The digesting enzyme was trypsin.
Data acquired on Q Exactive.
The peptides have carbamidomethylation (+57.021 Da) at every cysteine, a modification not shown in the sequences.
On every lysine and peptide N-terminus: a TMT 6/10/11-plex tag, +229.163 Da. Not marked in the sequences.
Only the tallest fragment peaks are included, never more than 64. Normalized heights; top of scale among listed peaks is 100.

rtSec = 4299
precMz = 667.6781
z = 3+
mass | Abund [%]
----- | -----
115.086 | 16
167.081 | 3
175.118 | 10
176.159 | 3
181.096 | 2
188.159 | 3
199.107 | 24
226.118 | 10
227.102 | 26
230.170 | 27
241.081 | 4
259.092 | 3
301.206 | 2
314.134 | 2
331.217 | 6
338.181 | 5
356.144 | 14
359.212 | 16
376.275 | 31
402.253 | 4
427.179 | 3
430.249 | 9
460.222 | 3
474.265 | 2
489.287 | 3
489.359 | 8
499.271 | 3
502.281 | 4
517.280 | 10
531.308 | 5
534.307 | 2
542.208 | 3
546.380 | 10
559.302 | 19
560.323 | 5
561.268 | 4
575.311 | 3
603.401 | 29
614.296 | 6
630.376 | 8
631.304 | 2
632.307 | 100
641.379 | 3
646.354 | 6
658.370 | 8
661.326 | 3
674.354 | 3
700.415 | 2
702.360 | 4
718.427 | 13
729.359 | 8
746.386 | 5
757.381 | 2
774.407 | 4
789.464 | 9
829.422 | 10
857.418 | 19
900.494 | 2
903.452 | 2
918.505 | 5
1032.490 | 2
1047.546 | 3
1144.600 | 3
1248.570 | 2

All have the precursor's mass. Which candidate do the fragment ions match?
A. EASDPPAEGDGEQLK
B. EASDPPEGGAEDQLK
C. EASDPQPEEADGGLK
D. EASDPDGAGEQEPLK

Candidate C, EASDPQPEEADGGLK.

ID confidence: firm
Annotation: 199.11 [int PE-CO]; 226.12 [int PQ]; 227.10 [int PE]; 230.17 [intact tag]; 241.08 [int EE-H2O]; 259.09 [int EE]; 331.22 [a1]; 356.14 [int PEE]; 359.21 [b1]; 376.28 [y1]; 402.25 [a2]; 427.18 [int PEEA]; 430.25 [b2]; 489.29 [a3]; 489.36 [y2]; 499.27 [b3-H2O]; 517.28 [b3]; 542.21 [int PEEAD]; 546.38 [y3]; 603.40 [y4]; 614.30 [b4-H2O]; 632.31 [b4]; 700.42 [y5-H2O]; 718.43 [y5]; 729.36 [b5]; 789.46 [y6]; 829.42 [a6]; 857.42 [b6]; 900.49 [y7-H2O]; 918.51 [y7]; 1047.55 [y8]; 1144.60 [y9]